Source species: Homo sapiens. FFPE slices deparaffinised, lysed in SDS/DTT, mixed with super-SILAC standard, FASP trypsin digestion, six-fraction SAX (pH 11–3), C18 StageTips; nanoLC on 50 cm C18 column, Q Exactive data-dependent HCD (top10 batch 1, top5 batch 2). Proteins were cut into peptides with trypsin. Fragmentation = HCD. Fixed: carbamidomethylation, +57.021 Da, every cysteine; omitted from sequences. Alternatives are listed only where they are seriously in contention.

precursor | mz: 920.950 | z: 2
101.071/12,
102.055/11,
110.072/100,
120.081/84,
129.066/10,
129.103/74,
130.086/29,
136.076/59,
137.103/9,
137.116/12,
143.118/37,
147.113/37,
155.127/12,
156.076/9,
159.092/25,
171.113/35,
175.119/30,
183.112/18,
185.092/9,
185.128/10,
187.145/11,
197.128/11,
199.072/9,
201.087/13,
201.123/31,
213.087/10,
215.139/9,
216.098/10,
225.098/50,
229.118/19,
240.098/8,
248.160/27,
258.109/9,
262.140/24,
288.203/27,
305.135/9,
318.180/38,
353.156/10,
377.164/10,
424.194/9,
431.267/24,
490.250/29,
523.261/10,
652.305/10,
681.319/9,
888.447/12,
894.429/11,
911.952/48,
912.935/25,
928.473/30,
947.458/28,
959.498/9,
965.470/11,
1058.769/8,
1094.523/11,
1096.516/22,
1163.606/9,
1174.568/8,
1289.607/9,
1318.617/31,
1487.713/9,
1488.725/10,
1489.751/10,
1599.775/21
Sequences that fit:
* HSQAVEELAEQLEQ[Deamidated]TK (confidence 0.70)
* HSQAVEELAEQ[Deamidated]LEQTK (confidence 0.25)
From protein: Myosin-9 (MYH9, P35579)
Protein positions: 1194-1209
Taxon: Homo sapiens
Precursor neutral mass: 1839.885 Da
Peaks accounted for (first sequence): 110.072 is imm(H), 129.103 is y1-H2O, 225.098 is b2, 911.952 is prec-H2O^2, 147.113 is y1, 1318.617 is y11, 130.086 is y1-NH3, 947.458 is y8, 248.160 is y2, 1599.775 is y14-NH3, 101.071 is imm(Q), 894.429 is b8, 965.470 is b9, 1094.523 is b10, 102.055 is imm(E), 1488.725 is y13, 652.305 is b6, 353.156 is b3, 523.261 is b5, 424.194 is b4